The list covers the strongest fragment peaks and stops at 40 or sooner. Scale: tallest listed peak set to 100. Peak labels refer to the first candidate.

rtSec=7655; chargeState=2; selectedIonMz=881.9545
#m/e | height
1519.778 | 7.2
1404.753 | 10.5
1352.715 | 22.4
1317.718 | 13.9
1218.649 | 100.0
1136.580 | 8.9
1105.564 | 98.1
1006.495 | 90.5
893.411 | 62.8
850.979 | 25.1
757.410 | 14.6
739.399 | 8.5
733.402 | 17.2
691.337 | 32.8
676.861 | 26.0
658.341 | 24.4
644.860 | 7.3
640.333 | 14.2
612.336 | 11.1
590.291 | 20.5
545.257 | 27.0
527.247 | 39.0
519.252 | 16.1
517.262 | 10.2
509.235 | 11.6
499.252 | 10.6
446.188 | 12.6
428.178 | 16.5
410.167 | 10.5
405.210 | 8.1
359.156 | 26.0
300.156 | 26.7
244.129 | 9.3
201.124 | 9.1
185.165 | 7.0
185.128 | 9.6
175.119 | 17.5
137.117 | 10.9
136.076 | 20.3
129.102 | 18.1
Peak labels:
175.119: y1
244.129: b3
359.156: b4
405.210: y3
428.178: b5-H2O
446.188: b5
517.262: a6
519.252: y4
527.247: b6-H2O
545.257: b6
590.291: y5
640.333: b7-H2O
658.341: b7
691.337: y6
739.399: b8-H2O
757.410: b8
893.411: y7
1006.495: y8
1105.564: y9
1218.649: y10
1317.718: y11
1404.753: y12
1519.778: y13
Possible sequences: {"SGVDSVIVLW[+15.9949]TANTER": "90%"}
Modified residues: oxidation on W10
Molecular formula: C76H123N21O27
Error: +2.7 ppm
Share of listed intensity explained: 73%
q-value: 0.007
From protein: Inositol-3-phosphate synthase (Inos, O97477)
Stretches of unproven order: S1-V3, T14-E15

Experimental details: The sample comes from Drosophila melanogaster. Conditions of this sample: strain: S2R+; material: cells; silac mix: Hakai knockdown (heavy) vs lacZ control knockdown (light), forward. Peptides were produced with trypsin as the protease. MS instrument: Q Exactive Plus | fragmentation: HCD.